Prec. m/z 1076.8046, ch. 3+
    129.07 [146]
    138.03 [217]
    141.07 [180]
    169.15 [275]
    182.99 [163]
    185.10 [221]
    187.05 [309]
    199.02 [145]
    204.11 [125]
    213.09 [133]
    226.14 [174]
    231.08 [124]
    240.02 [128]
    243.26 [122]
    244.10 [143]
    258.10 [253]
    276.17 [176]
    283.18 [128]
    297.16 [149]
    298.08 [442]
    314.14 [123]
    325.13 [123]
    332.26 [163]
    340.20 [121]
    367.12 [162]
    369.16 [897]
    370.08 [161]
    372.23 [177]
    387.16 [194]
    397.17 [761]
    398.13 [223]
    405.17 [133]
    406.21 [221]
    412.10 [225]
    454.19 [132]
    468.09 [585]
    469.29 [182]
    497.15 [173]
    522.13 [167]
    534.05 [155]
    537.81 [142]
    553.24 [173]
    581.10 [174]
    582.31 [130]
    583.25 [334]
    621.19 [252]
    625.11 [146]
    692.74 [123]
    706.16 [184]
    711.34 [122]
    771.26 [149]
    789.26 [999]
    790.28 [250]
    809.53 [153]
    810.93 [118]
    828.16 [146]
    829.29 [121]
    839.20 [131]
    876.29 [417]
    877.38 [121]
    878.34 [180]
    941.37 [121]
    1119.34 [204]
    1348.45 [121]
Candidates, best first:
1. [Ammonia-loss]-QADVADQQTTELPAENGETENQSPASEEEK	firm, 99%
Calculated mass: 3227.3862 Da
Error: +1.8 ppm
Cleavages seen: 13 of 29
Protein match: Non-histone chromosomal protein HMG-14 (Hmgn1, P18608)
Residues: 62-91
Species: Mus musculus
Order not fixed by the main ion series: Q1-A2, Q8-E18, T19-Q22, P24-A25, E29-K30
Interpreted peaks:
129.07  y1-H2O
182.99  b2
258.10  y2-H2O
276.17  y2
298.08  b3
369.16  a4
387.16  y3-H2O
397.17  b4
398.13  b4 M+1
405.17  y3
468.09  b5
469.29  b5 M+1
534.05  y4
583.25  b6
621.19  y5
711.34  b7
771.26  y7-H2O
789.26  y7
790.28  y7 M+1
876.29  y8
877.38  y8 M+1
941.37  b18^2+
1348.45  y12

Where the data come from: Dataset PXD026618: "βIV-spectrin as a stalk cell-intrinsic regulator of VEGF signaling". In terms of species, the sample is from Mus musculus. Conditions of this sample: material: endothelial cells; extract: phosphopeptide enrichment, Fe-NTA. What were the spectra measured on? Orbitrap Fusion Lumos. Fragment tolerance: 0.5 m/z.